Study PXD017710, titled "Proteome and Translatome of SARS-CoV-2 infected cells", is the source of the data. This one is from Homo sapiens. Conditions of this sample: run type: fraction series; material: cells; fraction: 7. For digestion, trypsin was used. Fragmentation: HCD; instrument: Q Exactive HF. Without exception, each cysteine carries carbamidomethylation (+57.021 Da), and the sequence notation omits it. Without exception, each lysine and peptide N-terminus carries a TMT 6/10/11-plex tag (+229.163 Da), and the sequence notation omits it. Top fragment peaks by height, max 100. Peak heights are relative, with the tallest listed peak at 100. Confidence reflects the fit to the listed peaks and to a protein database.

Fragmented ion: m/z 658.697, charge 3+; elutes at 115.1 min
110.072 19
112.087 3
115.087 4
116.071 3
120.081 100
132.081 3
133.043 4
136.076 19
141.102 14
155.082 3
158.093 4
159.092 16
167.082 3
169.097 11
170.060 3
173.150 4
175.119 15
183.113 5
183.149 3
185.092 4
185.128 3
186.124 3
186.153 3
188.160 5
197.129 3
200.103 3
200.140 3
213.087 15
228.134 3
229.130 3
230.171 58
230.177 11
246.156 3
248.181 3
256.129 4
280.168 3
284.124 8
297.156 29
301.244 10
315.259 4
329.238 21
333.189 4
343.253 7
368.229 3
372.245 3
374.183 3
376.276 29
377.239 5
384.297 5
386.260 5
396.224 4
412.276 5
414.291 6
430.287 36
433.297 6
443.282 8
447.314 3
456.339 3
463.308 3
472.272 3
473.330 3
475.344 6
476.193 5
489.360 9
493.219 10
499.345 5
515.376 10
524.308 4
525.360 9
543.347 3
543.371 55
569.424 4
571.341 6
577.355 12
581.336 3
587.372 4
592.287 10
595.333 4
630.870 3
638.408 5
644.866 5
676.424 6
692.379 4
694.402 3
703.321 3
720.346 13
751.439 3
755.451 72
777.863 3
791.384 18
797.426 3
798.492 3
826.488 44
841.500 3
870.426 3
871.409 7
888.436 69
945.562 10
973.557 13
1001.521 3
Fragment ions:
  112.087 imm R-NH3
  120.081 imm F
  133.043 imm C(cam)
  141.102 int. PA-CO
  158.093 y1-NH3
  169.097 int. PA
  175.119 y1
  185.092 int. PD-CO
  200.103 int. AQ
  200.140 int. QV-CO
  213.087 int. PD
  228.134 int. QV
  229.130 y2-NH3
  230.171 whole tag
  246.156 y2
  284.124 int. PDA
  297.156 int. PAQ
  301.244 a1
  329.238 b1
  333.189 y3
  396.224 int. PAQV
  412.276 b2-H2O
  430.287 b2
  476.193 y4-NH3
  493.219 y4
  515.376 a3
  525.360 b3-H2O
  543.371 b3
  592.287 y5
  703.321 y6-NH3
  720.346 y6
  755.451 b5
  791.384 y7
  798.492 a6
  826.488 b6
  870.426 y8-H2O
  871.409 y8-NH3
  888.436 y8
  945.562 a7
  973.557 b7
  1001.521 y9
ID: VTLPDAFLPAQVCSAR
Confidence: 99%
Runners-up: none
Calculated mass: 1973.0607 Da | Share of listed intensity explained: 69% | Backbone bonds with an ion: 14 of 15 | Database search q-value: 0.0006 | Organism: Homo sapiens